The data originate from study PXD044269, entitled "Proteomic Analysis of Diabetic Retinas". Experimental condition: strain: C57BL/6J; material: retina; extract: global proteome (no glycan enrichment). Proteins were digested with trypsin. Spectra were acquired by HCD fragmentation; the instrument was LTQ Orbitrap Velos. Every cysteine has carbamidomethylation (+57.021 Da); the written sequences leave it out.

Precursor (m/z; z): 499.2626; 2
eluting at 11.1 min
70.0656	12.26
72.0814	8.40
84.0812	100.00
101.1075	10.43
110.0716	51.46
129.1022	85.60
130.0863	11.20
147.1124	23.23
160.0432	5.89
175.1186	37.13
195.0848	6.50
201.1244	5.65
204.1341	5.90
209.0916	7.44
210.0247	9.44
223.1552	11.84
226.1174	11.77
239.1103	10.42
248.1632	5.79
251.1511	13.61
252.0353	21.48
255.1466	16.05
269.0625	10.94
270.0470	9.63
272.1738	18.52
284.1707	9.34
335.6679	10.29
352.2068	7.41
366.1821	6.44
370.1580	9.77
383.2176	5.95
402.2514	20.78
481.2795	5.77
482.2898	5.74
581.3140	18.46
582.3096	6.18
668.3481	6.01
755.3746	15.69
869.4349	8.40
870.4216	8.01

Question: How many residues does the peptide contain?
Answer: Length: 9 residues.

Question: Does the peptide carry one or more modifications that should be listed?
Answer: No modification to report.

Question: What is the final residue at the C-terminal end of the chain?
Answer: R (arginine).

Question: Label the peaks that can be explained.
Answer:
70.0656 immonium P
84.0812 immonium K-NH3
101.1075 a1
110.0716 immonium H
175.1186 y1
226.1174 b2-NH3
366.1821 y3-NH3
383.2176 y3
581.3140 y5
668.3481 y6
755.3746 y7
869.4349 y8

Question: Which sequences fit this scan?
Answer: KNSSPTHAR (very strong, 99%)

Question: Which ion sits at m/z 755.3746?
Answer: The peak at m/z 755.3746 is the ion y7, which here means the last 7 residues (SSPTHAR), charge 1+.

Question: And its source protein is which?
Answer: Sodium/potassium/calcium exchanger 1 (Slc24a1, Q91WD8), residues 175 to 183.

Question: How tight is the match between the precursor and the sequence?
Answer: From the calculated m/z, 499.2623, an error of +0.6 ppm follows.